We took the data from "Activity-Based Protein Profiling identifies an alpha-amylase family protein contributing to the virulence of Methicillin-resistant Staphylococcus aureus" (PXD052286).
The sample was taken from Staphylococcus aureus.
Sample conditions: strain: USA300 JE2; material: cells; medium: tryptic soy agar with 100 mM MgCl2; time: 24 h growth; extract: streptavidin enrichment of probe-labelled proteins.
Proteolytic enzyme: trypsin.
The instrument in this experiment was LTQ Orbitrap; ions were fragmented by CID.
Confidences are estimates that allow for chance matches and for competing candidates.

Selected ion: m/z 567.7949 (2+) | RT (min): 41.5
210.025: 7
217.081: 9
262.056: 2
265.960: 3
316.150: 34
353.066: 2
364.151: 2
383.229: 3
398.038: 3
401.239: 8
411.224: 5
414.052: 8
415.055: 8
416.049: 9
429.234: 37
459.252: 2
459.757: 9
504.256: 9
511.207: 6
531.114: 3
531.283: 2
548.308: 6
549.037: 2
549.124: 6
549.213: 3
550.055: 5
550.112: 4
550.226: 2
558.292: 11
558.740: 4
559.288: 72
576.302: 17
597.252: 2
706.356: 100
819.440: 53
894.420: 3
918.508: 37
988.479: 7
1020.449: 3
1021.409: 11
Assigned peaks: 217.081: b(2); 316.150: b(3); 401.239: a(4); 411.224: b(4)-H2O; 429.234: b(4); 459.757: y(7)(2+); 548.308: a(5); 558.292: b(5)-H2O; 559.288: y(4); 576.302: b(5); 706.356: y(5); 819.440: y(6); 918.508: y(7); 988.479: b(8)
Proposed sequence: TDVLFPWEK (high)
Molecular formula: C55H79N11O15; Intensity explained: 78%; Cleavages seen: 5 of 8; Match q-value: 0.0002; Order taken from the database: T1-D2, P6-E8